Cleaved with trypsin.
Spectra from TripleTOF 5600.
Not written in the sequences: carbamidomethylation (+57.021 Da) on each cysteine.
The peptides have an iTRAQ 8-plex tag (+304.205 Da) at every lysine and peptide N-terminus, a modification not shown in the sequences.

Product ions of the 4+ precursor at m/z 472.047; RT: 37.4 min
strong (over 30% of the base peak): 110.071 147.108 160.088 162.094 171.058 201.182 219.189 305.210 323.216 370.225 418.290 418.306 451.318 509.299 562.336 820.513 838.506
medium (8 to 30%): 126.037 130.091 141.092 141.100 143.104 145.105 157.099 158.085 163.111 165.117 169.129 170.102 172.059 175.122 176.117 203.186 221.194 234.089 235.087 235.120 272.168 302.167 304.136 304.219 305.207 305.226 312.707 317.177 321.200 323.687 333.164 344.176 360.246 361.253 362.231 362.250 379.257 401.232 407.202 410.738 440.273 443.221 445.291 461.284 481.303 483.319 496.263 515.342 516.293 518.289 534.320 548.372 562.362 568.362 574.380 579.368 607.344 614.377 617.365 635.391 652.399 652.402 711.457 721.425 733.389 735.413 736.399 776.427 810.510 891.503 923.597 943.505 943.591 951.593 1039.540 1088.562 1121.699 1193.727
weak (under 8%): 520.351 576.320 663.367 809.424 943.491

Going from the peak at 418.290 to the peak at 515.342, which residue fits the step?
The distance between the peaks is 97.052, which fits the residue mass of proline (P), 97.053.

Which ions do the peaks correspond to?
b1: 418.29
y1: 451.32
immonium H: 110.07
b4++: 370.23
b5: 838.51
cleaved tag: 305.21
b5-H2O: 820.51
b4-H2O: 721.43
b3: 652.40
b6: 951.59
b2: 515.34
a5: 810.51
b8: 1193.73
y2: 579.37
a6: 923.60

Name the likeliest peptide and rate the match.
{"LPHSVLLEIQK": "high"}

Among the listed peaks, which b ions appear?
b1, b2, b3, b4, b5, b6 and b8.